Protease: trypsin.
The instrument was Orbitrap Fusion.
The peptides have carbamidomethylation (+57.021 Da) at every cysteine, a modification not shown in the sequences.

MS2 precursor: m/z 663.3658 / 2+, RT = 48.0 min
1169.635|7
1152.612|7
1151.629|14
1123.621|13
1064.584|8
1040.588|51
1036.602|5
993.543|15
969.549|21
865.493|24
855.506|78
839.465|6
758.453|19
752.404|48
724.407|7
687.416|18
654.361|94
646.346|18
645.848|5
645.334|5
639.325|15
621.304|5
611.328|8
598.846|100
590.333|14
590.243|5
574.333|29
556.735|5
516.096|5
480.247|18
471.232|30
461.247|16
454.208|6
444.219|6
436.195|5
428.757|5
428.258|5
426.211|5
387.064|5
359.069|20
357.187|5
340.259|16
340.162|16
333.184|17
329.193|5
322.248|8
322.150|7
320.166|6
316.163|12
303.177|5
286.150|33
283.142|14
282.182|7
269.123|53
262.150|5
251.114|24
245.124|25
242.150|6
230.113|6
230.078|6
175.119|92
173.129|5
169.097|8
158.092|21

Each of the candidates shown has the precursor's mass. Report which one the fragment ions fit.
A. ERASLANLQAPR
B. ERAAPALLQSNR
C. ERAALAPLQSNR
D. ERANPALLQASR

Candidate D: ERANPALLQASR. Ion matches (b and y): 8 for A, 7 for B, 7 for C and 22 for D.

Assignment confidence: almost certain, 99%
Explained peaks:
y1+ +R 175.119
y2+ +S 262.150
y3+ +A 333.184
y4+ +Q 461.247
y5+ +L 574.333
y6+ +L 687.416
y7+ +A 758.453
y8+ +P 855.506
y8++ 428.258
y9+ +N 969.549
y10+ +A 1040.588
y11++ +R 598.846
b2+ +ER 286.150
b3+ +A 357.187
b4+ +N 471.232
b6+ +PA 639.325
b6++ 320.166
b7+ +L 752.404
b8+ +L 865.493
b9+ +Q 993.543
b10+ +A 1064.584
b11+ +S 1151.629
y1-NH3+ 158.092
y2-NH3+ 245.124
y3-NH3+ 316.163
y4-NH3+ 444.219
y11-NH3++ 590.333
b2-NH3+ 269.123
b3-NH3+ 340.162
b4-NH3+ 454.208
b6-H2O+ 621.304
a3+ 329.193
a6+ 611.328
a7+ 724.407
a11+ 1123.621
p-H2O++ 654.361
internal PA 169.097
internal LQ 242.150
internal PAL 282.182
internal ANP 283.142
y8++ M+1 428.757